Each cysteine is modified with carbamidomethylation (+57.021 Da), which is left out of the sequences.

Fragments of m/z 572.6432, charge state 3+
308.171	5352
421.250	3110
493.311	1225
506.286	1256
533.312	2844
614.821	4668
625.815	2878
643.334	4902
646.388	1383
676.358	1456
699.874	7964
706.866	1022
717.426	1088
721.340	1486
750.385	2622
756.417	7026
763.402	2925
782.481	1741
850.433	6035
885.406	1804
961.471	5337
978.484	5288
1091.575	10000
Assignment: GFLLGHLQSSGLDFPK (0.99)
Calculated mass: 1714.9043 Da | Mass error: +2.0 ppm | Matched intensity: 71% | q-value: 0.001 | Source protein: Ketol-acid reductoisomerase, chloroplastic (At3g58610, Q05758) | Protein positions: 221-236 | Precursor neutral mass: 1714.908 Da
Ions assigned: internal LGH = 308.171, y11++ = 614.821, y12++ = 643.334, y13++ = 699.874, y14++ = 756.417, y7+ = 763.402, y8+ = 850.433, y9-NH3+ = 961.471, y9+ = 978.484, y10+ = 1091.575

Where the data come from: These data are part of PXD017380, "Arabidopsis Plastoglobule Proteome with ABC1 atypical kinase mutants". Species of origin: Arabidopsis thaliana. The sample: strain: Col-0; time: 2.5 weeks growth; medium: soil, 16 hour photoperiod. The protease used was trypsin. Run on Q Exactive.